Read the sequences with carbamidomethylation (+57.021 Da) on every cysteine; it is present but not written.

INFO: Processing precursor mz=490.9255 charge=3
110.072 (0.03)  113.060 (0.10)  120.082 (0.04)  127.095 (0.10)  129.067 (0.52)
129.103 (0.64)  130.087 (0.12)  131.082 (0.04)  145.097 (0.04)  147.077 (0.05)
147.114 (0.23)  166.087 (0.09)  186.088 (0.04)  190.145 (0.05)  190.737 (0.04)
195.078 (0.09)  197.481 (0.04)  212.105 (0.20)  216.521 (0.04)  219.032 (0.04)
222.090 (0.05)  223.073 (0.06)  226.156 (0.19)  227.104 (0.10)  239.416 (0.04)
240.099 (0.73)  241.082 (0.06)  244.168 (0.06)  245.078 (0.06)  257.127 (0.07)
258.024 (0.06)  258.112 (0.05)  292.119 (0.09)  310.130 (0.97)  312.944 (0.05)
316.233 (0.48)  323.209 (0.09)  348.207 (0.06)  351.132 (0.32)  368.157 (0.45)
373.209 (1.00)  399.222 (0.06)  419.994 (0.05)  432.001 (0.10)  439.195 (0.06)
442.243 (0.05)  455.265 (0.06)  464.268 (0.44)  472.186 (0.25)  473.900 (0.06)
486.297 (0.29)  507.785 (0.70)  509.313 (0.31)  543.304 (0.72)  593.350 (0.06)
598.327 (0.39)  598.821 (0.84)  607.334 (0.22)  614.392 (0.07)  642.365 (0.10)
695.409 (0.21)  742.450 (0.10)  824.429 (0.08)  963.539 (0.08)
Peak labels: 147.11: y1 +K | 373.21: y3 +PE | 486.30: y4 +L | 614.39: y5 +K | 742.45: y6 +Q | 464.27: y8²⁺ +GQ | 507.79: y9²⁺ +S | 543.30: y10²⁺ +A | 607.33: y11²⁺ +Q | 258.11: b2 +EQ | 129.10: y1-H2O | 130.09: y1-NH3 | 455.27: y8-H2O²⁺ | 598.33: y11-H2O²⁺ | 598.82: y11-NH3²⁺ | 240.10: b2-H2O | 241.08: b2-NH3 | 368.16: b3-H2O | 439.20: b4-H2O | 186.09: int. GQ | 227.10: int. PE | 257.13: int. QQ | 442.24: int. GQQK
Interpretation: EQQASGQQKLPEK (confidence 0.99)
PTMs: none
Formula: C61H103N19O23
Monoisotopic mass: 1469.7474 Da
Mass error: +4.9 ppm
Explained intensity: 58%
Backbone bonds with an ion: 9 of 12
Residues whose order the peaks leave open: E1-Q2, G6-Q7, P11-E12

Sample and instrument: The specimen is from Homo sapiens. The peptides come from proteins digested with trypsin. The fragments were produced by HCD.